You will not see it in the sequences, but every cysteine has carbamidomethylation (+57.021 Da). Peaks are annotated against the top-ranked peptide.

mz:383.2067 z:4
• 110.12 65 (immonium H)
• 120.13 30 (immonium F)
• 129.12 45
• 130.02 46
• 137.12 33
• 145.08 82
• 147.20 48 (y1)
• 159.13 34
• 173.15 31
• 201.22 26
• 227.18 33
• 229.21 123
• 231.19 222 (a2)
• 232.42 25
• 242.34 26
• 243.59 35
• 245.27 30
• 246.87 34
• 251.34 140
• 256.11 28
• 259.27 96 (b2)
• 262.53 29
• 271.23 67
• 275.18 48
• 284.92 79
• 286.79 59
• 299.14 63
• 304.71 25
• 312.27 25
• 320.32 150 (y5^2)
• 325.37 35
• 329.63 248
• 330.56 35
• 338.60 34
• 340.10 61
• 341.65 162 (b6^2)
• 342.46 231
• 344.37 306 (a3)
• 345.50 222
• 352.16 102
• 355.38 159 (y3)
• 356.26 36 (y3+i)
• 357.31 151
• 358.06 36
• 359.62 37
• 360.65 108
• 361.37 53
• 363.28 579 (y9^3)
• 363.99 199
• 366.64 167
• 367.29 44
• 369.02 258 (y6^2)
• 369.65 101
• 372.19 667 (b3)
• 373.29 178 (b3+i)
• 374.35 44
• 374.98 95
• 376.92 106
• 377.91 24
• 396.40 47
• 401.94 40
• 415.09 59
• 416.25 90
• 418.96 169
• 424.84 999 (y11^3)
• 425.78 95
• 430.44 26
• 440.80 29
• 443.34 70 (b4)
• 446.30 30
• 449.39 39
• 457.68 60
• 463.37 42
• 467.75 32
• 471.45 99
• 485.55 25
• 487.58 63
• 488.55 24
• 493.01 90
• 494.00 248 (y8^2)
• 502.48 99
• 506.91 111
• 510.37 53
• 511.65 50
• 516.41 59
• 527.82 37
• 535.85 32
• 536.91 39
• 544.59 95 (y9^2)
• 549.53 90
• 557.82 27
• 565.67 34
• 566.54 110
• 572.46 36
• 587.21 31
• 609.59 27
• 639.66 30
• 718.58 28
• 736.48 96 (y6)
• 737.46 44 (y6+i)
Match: [Gln->pyro-Glu]-QFLATHLPHFHAK
Confidence: 99%
Formula: C74H104N20O16
Calculated mass: 1528.7939 Da
Precursor error: +2.5 ppm
Bond coverage: 9 of 12
Source protein: Large ribosomal subunit protein mL43 (Tb04.3I12.430, Q583E5)
Protein positions: 27-39
Protein's organism: Trypanosoma brucei
Order not fixed by the main ion series: Q1-F2, H9-F10, H11-A12

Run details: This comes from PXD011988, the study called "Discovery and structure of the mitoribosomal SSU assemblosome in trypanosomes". The sample was sourced from Trypanosoma brucei brucei TREU927. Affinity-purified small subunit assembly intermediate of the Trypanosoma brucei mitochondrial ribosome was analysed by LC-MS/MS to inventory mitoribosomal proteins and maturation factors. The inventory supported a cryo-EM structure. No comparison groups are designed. The sample: strain: TREU927; material: affinity-purified mitoribosomal small subunit assembly intermediate. Protease for the digest: trypsin. Instrument of acquisition: LTQ Orbitrap Elite. Fragment m/z values are accurate only to about 0.5.